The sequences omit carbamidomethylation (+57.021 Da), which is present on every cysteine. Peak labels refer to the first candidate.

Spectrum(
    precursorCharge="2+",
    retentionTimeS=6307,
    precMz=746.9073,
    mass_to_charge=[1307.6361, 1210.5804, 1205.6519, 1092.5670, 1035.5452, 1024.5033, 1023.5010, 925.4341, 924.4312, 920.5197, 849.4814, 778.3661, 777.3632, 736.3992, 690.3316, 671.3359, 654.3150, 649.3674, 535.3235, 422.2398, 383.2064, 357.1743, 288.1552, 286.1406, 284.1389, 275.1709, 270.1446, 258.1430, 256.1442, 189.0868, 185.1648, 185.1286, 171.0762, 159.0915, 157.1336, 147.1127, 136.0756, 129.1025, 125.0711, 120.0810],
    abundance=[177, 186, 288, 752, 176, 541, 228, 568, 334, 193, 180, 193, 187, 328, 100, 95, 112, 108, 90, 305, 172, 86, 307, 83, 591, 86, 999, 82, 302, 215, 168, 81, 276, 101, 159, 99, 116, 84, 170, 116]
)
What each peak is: 120.08 imm F; 129.10 y1-H2O; 147.11 y1; 171.08 b2-H2O; 189.09 b2; 258.14 y2-NH3; 270.14 b3-H2O; 275.17 y2; 286.14 internal IGD; 288.16 b3; 357.17 internal IGDA; 422.24 y3; 535.32 y4; 649.37 y5; 736.40 y6; 849.48 y7; 920.52 y8; 1035.55 y9; 1092.57 y10; 1205.65 y11
Peptide matches:
* STVIGDALSNIFQK (confidence 99%)
Molecular formula: C66H109N17O22; Mass error: +4.5 ppm; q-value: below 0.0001; Protein match: Arginine--tRNA ligase (argS, Q8DRW2); Location: 134-147; Organism: Streptococcus mutans; Observed mass: 1491.800 Da; Stretches of unproven order: S1-T2
Probably mixed in: AIPWVFSWSQNR, 2+, precursor 745.88. Ions: 185.13 b2; 690.33 y5; 777.36 y6; 924.43 y7; 1023.50 y8

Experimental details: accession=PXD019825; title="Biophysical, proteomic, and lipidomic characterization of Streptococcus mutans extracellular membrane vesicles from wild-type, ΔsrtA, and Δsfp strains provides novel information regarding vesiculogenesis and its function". In terms of species, the sample is from Streptococcus mutans serotype C. The sample: material: cytoplasmic membrane; medium: Terleckyj defined medium; genotype: srtA deletion. Digestion: trypsin. MS/MS acquired on Q Exactive HF.